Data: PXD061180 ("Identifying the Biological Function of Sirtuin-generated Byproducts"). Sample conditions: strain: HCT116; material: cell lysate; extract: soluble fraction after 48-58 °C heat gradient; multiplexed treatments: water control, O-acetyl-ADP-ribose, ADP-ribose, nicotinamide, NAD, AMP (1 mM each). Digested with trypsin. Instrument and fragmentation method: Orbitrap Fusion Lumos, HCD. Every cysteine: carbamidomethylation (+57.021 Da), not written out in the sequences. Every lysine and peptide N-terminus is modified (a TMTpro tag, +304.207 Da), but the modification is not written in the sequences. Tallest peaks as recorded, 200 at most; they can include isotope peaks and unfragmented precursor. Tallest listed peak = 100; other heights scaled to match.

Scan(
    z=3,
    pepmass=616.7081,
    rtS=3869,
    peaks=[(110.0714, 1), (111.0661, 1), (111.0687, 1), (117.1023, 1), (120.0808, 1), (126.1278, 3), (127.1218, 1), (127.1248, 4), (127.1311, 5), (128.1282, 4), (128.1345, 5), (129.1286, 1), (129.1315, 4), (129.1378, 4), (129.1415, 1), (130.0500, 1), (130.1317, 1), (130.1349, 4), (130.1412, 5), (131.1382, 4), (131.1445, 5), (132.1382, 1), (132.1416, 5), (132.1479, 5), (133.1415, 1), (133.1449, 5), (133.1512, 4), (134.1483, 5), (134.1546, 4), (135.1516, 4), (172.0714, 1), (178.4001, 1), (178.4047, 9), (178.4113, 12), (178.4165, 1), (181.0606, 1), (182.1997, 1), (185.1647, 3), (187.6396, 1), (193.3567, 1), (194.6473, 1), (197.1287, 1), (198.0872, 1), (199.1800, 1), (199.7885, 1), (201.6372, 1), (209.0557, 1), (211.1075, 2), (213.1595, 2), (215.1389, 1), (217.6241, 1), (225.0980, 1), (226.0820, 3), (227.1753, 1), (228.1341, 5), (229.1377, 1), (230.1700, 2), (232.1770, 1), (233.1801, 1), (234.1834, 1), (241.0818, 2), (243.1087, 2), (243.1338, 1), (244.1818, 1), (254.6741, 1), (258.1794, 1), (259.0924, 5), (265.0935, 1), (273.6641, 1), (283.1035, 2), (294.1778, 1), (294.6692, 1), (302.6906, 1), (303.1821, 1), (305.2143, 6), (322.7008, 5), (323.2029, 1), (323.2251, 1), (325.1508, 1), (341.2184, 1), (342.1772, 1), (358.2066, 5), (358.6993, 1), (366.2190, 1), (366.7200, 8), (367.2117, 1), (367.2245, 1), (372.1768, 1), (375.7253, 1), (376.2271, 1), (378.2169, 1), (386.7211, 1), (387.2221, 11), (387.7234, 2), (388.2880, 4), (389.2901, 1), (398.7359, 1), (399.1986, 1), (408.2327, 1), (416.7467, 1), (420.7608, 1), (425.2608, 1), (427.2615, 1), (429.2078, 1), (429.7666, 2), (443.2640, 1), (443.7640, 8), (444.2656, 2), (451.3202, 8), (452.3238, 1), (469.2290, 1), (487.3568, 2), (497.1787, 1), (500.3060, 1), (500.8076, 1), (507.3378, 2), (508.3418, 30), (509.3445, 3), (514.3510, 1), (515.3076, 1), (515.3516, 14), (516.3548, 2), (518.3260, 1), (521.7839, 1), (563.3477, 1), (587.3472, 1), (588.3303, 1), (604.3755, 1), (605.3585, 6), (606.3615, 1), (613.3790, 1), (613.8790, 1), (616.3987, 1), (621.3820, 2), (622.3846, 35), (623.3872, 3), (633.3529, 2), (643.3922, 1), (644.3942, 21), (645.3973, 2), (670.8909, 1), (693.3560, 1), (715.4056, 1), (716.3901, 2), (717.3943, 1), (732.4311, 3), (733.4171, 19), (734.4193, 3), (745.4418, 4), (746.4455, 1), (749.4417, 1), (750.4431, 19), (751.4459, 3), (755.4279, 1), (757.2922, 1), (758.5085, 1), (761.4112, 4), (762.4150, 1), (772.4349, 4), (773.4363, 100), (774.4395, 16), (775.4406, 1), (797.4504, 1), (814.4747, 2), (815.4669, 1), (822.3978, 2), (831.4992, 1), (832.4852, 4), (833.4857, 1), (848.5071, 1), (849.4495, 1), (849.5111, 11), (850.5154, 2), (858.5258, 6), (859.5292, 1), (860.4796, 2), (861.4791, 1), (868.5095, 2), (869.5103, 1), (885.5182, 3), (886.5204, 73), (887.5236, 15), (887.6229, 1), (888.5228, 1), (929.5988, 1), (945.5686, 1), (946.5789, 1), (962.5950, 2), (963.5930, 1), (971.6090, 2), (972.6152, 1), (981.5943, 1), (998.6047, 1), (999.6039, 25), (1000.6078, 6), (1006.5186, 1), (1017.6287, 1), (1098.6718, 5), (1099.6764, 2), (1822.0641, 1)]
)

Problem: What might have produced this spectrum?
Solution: PIEEIIVQNGK
Reliability: 99%

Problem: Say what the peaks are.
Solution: b4 = 773.4363; b5 = 886.5204; y3 = 622.3846; y2 = 508.3418; b6 = 999.6039; b3 = 644.3942; y4 = 750.4431; y4-17 = 733.4171; b4 13C = 774.4395; b5 13C = 887.5236; b2 = 515.3516; y5 = 849.5111; y1 = 451.3202; y3-17 = 605.3585; a5 = 858.5258; tag ion = 305.2143; b6 13C = 1000.6078; tag reporter = 132.1479; tag reporter = 132.1416; tag reporter = 133.1449; internal-EE = 259.0924; tag reporter = 128.1345; b7 = 1098.6718; internal-VQ = 228.1341; tag reporter = 127.1311; tag reporter = 134.1483; tag reporter = 130.1412; tag reporter = 131.1445; tag reporter = 128.1282; tag reporter = 131.1382; tag reporter = 129.1378; tag reporter = 129.1315; tag reporter = 127.1248; a4 = 745.4418; tag reporter = 135.1516; y5-17 = 832.4852; tag reporter = 133.1512; tag reporter = 130.1349; tag reporter = 134.1546; y3 13C = 623.3872; y4-18 = 732.4311; tag reporter = 126.1278; y4 13C = 751.4459; internal-IV-28 = 185.1647; y2 13C = 509.3445; y4-17 13C = 734.4193; b3 13C = 645.3973; internal-QN = 243.1087; y5 13C = 850.5154; a2 = 487.3568; internal-EE-18 = 241.0818; b7 13C = 1099.6764; a6 = 971.6090; b5-18 = 868.5095; internal-IV = 213.1595; b2 13C = 516.3548; y6 = 962.5950; y6-17 = 945.5686; y5-17(2+) = 416.7467; internal-VQN = 342.1772; a5 13C = 859.5292; y3-17 13C = 606.3615; y2(2+) = 254.6741; internal-IVQ = 341.2184; y4(2+) = 375.7253; y4-17(2+) = 367.2117; internal-II-28 = 199.1800; a4 13C = 746.4455; internal-NG = 172.0714; y3-18 = 604.3755; internal-IE-28 = 215.1389; b6-18 = 981.5943; internal-II = 227.1753; internal-IE = 243.1338; a6 13C = 972.6152; y1 13C = 452.3238; tag reporter = 129.1415; y5-17 13C = 833.4857; y3-17(2+) = 303.1821; internal-VQ 13C = 229.1377; y6 13C = 963.5930; internal-VQNG = 399.1986; b5-18 13C = 869.5103; b4 13C2 = 775.4406; tag reporter = 133.1415; tag reporter = 132.1382; b4-18 = 755.4279; b5 13C2 = 888.5228; y4(2+) 13C = 376.2271; y6-17 13C = 946.5789; tag reporter = 130.1317; tag reporter = 129.1286; y5(2+) = 425.2608; tag reporter = 127.1218; internal-IEE = 372.1768

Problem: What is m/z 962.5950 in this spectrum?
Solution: That peak, m/z 962.5950, is y6: the last 6 residues (IVQNGK), charge 1+.

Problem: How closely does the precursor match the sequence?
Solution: Theory gives m/z 616.7077; the error is then +0.6 ppm.

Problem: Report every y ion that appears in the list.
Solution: y1, y2, y3, y4, y5 and y6.